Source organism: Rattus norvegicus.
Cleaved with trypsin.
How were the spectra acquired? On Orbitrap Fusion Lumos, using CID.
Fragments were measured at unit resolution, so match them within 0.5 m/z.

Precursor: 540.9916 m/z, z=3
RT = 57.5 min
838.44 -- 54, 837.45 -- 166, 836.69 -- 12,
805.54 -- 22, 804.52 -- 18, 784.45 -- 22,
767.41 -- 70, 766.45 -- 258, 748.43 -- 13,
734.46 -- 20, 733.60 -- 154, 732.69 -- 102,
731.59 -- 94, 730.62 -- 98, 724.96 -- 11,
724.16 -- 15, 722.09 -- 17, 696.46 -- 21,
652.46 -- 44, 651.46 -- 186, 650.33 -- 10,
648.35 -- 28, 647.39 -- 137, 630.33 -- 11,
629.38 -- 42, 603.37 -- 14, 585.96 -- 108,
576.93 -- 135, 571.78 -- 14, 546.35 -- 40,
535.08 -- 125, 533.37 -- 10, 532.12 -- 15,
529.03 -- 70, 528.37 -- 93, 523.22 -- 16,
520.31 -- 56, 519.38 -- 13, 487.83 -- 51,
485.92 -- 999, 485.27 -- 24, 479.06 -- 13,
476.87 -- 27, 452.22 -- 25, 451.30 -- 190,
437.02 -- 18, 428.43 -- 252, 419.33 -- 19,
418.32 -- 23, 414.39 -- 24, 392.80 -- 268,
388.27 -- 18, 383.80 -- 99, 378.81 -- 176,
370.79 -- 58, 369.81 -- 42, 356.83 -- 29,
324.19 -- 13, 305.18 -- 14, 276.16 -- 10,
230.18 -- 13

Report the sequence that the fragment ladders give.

With a charge of 3+, the precursor at m/z 540.9916 amounts to 1619.953 Da as a neutral molecule.

For the y series, read from the C-terminus and start from water plus a proton (19.018):
y1 451.30: +432.28 = K(+304.21)
y3 651.46: +200.16 = a gap that could be A + E, or L/I + S, or T + V
y4 766.45: +114.99 = D
y5 837.45: +71.00 = A
Spacing between the final y ion and MH+: 783.51 = unidentified residues

Start at 1.007 (a proton) and follow the b series from the N-terminus:
b1 418.32: +417.31 = L/I with the terminal +304.21
b2 546.35: +128.03 = Q
b3 647.39: +101.04 = T
b4 784.45: +137.06 = H

From these steps alone: (+304.21)-LQTHAD[gap 200.16]K(+304.21). Leu and Ile weigh the same, so both are written L.

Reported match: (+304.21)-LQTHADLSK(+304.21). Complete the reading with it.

200.16 = LS (calculated 200.116)
Total: 1619.949 Da calculated, 1619.953 Da from the precursor.

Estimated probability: 0.99
Assignments: {"b6++": 485.92, "b4++": 392.80, "y4+": 766.45, "b5++": 428.43, "y1+": 451.30, "y3+": 651.46, "y5+": 837.45, "b3+": 647.39, "b8-H2O++": 576.93, "prec-H2O+++": 535.08, "b8++": 585.96, "y4++ or b4-H2O++": 383.80, "b2-H2O+": 528.37, "y2-H2O+": 520.31, "y6++": 487.83, "y3+ isotope": 652.46, "b3-H2O+": 629.38, "b2+": 546.35, "b3+ isotope": 648.35, "b6-H2O++": 476.87, "y1+ isotope": 452.22, "b1+": 418.32, "b4+": 784.45, "b3-H2O+ isotope": 630.33}